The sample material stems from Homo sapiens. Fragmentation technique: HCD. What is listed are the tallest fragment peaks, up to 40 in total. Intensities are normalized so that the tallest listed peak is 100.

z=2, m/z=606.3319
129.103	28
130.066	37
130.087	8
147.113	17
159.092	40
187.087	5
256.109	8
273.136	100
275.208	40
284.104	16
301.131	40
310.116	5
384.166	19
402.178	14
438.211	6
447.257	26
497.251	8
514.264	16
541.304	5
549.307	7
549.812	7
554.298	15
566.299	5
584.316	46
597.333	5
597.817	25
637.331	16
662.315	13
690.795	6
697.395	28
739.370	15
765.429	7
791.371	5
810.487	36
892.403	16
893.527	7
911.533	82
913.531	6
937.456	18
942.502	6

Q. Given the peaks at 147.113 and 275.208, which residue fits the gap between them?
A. The residue matching the gap of 128.095 is lysine (K), residue mass 128.095.

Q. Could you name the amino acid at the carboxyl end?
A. K, that is, lysine.

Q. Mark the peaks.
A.
y1-H2O: 129.103
y1-NH3: 130.087
y1: 147.113
immonium W: 159.092
a2: 273.136
y2: 275.208
b2-NH3: 284.104
b2: 301.131
HGD internal: 310.116
b3-H2O: 384.166
b3: 402.178
HGDK internal: 438.211
y4: 447.257
b4-H2O: 497.251
y9++: 549.307
y9++ iso1: 549.812
y5: 584.316
parent-NH3++: 597.817
y6: 697.395
y7: 810.487
y8-H2O: 893.527
y8: 911.533
b8: 937.456

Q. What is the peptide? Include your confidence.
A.
1. NWTLIHGDKK | very high, 99%

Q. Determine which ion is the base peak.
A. m/z 273.136 is assigned as a2, that is, the first 2 residues (NW), charge 1+, minus CO.

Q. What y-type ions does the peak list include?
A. y1, y2, y4, y5, y6, y7, y8 and y9.

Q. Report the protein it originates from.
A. Cytosolic 10-formyltetrahydrofolate dehydrogenase (ALDH1L1, O75891), residues 120 to 129.

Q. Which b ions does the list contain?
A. b2, b3 and b8.